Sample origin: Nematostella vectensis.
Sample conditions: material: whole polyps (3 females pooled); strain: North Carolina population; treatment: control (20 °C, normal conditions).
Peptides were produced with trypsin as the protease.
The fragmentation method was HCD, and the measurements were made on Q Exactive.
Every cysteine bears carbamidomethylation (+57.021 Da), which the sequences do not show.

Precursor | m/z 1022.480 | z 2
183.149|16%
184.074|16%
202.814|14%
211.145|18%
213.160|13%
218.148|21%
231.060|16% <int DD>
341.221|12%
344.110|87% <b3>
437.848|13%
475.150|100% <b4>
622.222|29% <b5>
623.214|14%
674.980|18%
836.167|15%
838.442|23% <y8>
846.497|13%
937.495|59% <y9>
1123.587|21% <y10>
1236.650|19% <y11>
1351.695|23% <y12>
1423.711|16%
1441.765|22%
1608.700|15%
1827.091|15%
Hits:
  [+42.0106]-ADDMFADLWVGSETGFLK	fairly high, 90%
Modified residues: acetylation on the N-terminus
Formula: C93H134N20O30S
Explained intensity: 60%
Cleavages seen: 8 of 17
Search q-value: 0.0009
Source protein: WD repeat-containing protein 74 (NEMVEDRAFT_v1g197799, A7RIX5)
Position in protein: 2-19
Measured neutral mass: 2042.945 Da
Stretches of unproven order: A1-D3, G11-K18